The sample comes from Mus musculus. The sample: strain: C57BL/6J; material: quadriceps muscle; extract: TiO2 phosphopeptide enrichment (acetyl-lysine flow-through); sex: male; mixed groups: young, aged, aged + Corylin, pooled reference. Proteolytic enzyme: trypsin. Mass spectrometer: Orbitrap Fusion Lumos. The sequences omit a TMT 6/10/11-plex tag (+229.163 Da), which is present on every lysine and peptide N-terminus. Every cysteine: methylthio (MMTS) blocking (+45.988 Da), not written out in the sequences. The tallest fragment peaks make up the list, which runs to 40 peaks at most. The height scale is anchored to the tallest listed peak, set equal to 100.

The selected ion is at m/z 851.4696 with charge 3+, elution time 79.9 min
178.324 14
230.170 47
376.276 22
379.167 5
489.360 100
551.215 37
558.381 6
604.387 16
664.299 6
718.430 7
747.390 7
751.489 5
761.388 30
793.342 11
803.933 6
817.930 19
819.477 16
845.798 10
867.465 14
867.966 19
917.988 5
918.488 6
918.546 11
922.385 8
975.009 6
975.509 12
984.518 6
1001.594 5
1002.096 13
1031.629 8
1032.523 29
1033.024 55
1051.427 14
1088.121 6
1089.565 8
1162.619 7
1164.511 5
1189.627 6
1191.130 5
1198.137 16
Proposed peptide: CGDLEEELKIVTNNLK selected as M+1 [0.85]; else something unlisted [0.15]
Explained intensity: 58%
Backbone bonds with an ion: 14 of 15
Measured neutral mass: 2551.387 Da (M+1 peak)
Order not shown by the fragments: G2-D3
Explained peaks: cleaved tag 230.170 | y(1) 376.276 | b(1) 379.167 | y(2) 489.360 | b(3) 551.215 | b(4) 664.299 | b(9) 2+ 761.388 | b(5) 793.342 | b(10) 2+ 817.930 | b(11) 2+ 867.465 | b(11) 2+ M+1 867.966 | b(12) 2+ 917.988 | b(12) 2+ M+1 918.488 | b(6) 922.385 | b(13) 2+ 975.009 | b(13) 2+ M+1 975.509 | b(7) 1051.427 | b(8) 1164.511